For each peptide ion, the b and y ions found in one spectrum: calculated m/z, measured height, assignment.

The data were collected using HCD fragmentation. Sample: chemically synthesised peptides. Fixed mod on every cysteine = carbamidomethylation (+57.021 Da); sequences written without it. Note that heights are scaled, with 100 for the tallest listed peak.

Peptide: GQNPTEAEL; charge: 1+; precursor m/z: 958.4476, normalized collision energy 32
186.087:39 [b2]
261.145:5 [y2]
300.130:34 [b3]
332.182:3 [y3]
397.183:6 [b4]
461.224:5 [y4]
498.231:8 [b5]
562.272:3 [y5]
627.273:21 [b6]
659.325:100 [y6]
698.310:27 [b7]
773.368:8 [y7]
827.353:16 [b8]

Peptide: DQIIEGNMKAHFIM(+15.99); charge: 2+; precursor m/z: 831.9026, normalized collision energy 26
166.053:12 [y1]
244.093:100 [b2]
279.137:19 [y2]
357.177:78 [b3]
426.206:10 [y3]
470.261:24 [b4]
532.754:2 [y9(2+)]
563.265:8 [y4]
597.276:6 [y10(2+)]
599.304:10 [b5]
619.303:13 [b11(2+)]
634.302:9 [y5]
653.818:23 [y11(2+)]
656.325:5 [b6]
692.838:27 [b12(2+)]
710.360:22 [y12(2+)]
749.380:26 [b13(2+)]
762.397:8 [y6]
770.368:4 [b7]
774.389:14 [y13(2+)]
893.437:6 [y7]
901.408:4 [b8]
1007.480:5 [y8]
1029.503:3 [b9]
1064.502:35 [y9]
1100.541:4 [b10]
1193.544:41 [y10]
1237.599:8 [b11]
1306.628:24 [y11]
1384.668:4 [b12]
1419.712:3 [y12]

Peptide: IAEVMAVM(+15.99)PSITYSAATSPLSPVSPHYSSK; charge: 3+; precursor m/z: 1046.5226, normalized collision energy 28
147.113:4 [y1]
185.128:34 [b2]
314.171:70 [b3]
321.177:12 [y3]
413.239:34 [b4]
501.256:7 [y9(2+)]
544.280:22 [b5]
544.772:7 [y10(2+)]
601.314:17 [y11(2+)]
615.317:36 [b6]
621.299:4 [y5]
649.841:23 [y12(2+)]
693.357:8 [y13(2+)]
714.385:36 [b7]
718.352:33 [y6]
743.880:3 [y14(2+)]
805.384:20 [y7]
861.421:27 [b8]
904.452:6 [y8]
990.489:7 [y19(2+)]
1001.505:56 [y9]
1047.031:51 [y20(2+)]
1088.537:23 [y10]
1090.547:8 [y21(2+)]
1139.073:84 [y22(2+)]
1201.621:4 [y11]
1212.591:36 [y23(2+)]
1262.125:27 [y24(2+)]
1297.644:29 [y25(2+)]
1298.674:100 [y12]
1363.164:22 [y26(2+)]
1385.706:28 [y13]
1412.698:6 [y27(2+)]
1486.754:17 [y14]
1557.791:12 [y15]
1628.828:5 [y16]
1715.860:5 [y17]

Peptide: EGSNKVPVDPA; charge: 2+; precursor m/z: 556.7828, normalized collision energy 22
187.108:100 [y2]
274.103:1 [b3]
302.135:32 [y3]
356.685:1 [b7(2+)]
463.733:3 [b9(2+)]
498.256:40 [y5]
512.259:8 [b10(2+)]
516.241:6 [b5]
615.310:31 [b6]
712.362:1 [b7]
725.419:1 [y7]
811.431:19 [b8]
839.462:2 [y8]
926.458:73 [b9]

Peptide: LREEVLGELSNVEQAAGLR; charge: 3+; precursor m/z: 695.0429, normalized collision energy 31
175.119:26 [y1]
345.224:28 [y3]
416.262:34 [y4]
463.751:17 [b8(2+)]
487.299:39 [y5]
563.809:11 [b10(2+)]
615.357:51 [y6]
627.346:13 [b5]
670.364:14 [b12(2+)]
740.430:29 [b6]
744.400:100 [y7]
797.452:15 [b7]
843.468:31 [y8]
926.494:85 [b8]
957.511:24 [y9]
1039.578:22 [b9]
1044.543:20 [y10]
1126.610:10 [b10]
1240.653:16 [b11]

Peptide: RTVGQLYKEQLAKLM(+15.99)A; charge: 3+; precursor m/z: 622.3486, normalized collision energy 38
237.090:32 [y2]
258.156:4 [b2]
271.656:7 [b5(2+)]
328.198:2 [b6(2+)]
350.174:15 [y3]
357.224:11 [b3]
409.730:1 [b7(2+)]
414.246:16 [b4]
460.250:4 [y8(2+)]
473.777:1 [b8(2+)]
478.269:24 [y4]
524.297:9 [y9(2+)]
538.298:28 [b9(2+)]
542.305:100 [b5]
549.307:20 [y5]
602.328:14 [b10(2+)]
655.389:90 [b6]
658.870:6 [b11(2+)]
662.391:12 [y6]
694.388:8 [b12(2+)]
758.436:8 [b13(2+)]
790.449:62 [y7]
814.978:4 [b14(2+)]
818.452:78 [b7]
919.492:7 [y8]
946.547:16 [b8]
1047.587:7 [y9]
1075.589:5 [b9]
1203.648:1 [b10]
1316.732:1 [b11]
1387.769:1 [b12]

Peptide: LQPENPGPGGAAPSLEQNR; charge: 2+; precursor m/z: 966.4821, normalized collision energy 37
175.119:8 [y1]
242.150:21 [b2]
289.162:5 [y2]
339.203:1 [b3]
417.220:19 [y3]
468.245:2 [b4]
546.263:10 [y4]
582.288:2 [b5]
598.805:15 [y12(2+)]
627.315:5 [y13(2+)]
659.347:5 [y5]
675.842:36 [y14(2+)]
732.863:2 [y15(2+)]
746.379:5 [y6]
843.432:91 [y7]
845.911:2 [y17(2+)]
914.469:36 [y8]
985.506:13 [y9]
1042.528:18 [y10]
1099.549:17 [y11]
1196.602:58 [y12]
1253.623:34 [y13]
1350.676:100 [y14]
1464.719:11 [y15]
1593.762:2 [y16]
1690.814:13 [y17]

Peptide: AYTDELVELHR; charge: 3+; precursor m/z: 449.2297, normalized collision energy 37
156.593:4 [y2(2+)]
175.119:69 [y1]
213.135:2 [y3(2+)]
235.108:14 [b2]
312.178:35 [y2]
327.190:4 [y5(2+)]
383.732:2 [y6(2+)]
425.262:53 [y3]
554.305:100 [y4]
653.373:88 [y5]
766.457:41 [y6]
895.500:25 [y7]
1010.527:13 [y8]
1111.574:2 [y9]

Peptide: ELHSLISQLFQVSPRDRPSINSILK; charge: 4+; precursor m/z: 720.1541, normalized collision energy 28
147.113:37 [y1]
243.134:18 [b2]
260.197:19 [y2]
380.193:50 [b3]
467.225:17 [b4]
580.309:12 [b5]
619.683:10 [y16(3+)]
693.393:13 [b6]
698.385:8 [b12(2+)]
700.064:11 [y18(3+)]
729.074:43 [y19(3+)]
766.769:75 [y20(3+)]
791.457:14 [y14(2+)]
804.464:42 [y21(3+)]
833.474:100 [y22(3+)]
868.478:10 [b15(2+)]
873.473:23 [b23(3+)]
879.161:25 [y23(3+)]
911.168:13 [b24(3+)]
929.021:16 [y16(2+)]
985.563:9 [y17(2+)]
1093.108:18 [y19(2+)]
1149.650:8 [y20(2+)]

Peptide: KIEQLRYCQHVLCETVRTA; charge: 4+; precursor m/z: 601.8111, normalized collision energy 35
191.103:5 [y2]
242.186:9 [b2]
347.204:6 [y3]
418.700:7 [y7(2+)]
446.272:12 [y4]
452.900:21 [b10(3+)]
485.922:6 [b11(3+)]
546.287:6 [b8(2+)]
547.320:33 [y5]
593.306:20 [y10(2+)]
610.316:22 [b9(2+)]
676.362:45 [y6]
678.846:54 [b10(2+)]
721.686:26 [y17(3+)]
728.380:13 [b11(2+)]
759.381:37 [y18(3+)]
784.922:10 [b12(2+)]
836.393:97 [y7]
949.477:100 [y8]
1048.546:18 [y9]

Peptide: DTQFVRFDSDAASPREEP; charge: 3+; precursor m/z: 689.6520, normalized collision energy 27
116.071:32 [y1]
217.082:23 [b2]
314.158:13 [y5(2+)]
345.140:25 [b3]
357.674:11 [y6(2+)]
374.193:2 [b6(2+)]
393.193:4 [y7(2+)]
428.712:2 [y8(2+)]
492.209:18 [b4]
505.241:4 [b8(2+)]
530.257:4 [y4]
548.757:5 [b9(2+)]
591.277:8 [b5]
606.270:25 [b10(2+)]
627.310:83 [y5]
641.789:23 [b11(2+)]
677.307:7 [b12(2+)]
714.342:88 [y6]
720.823:4 [b13(2+)]
738.839:38 [y13(2+)]
747.378:8 [b6]
785.379:70 [y7]
788.374:54 [y14(2+)]
856.416:26 [y8]
861.908:100 [y15(2+)]
894.447:4 [b7]
911.921:3 [b16(2+)]
925.937:42 [y16(2+)]
971.443:8 [y9]
976.443:42 [b17(2+)]
976.461:42 [y17(2+)]
1009.474:10 [b8]
1058.475:9 [y10]
1096.506:5 [b9]
1173.502:2 [y11]
1211.533:16 [b10]
1282.570:9 [b11]
1320.570:1 [y12]
1353.607:5 [b12]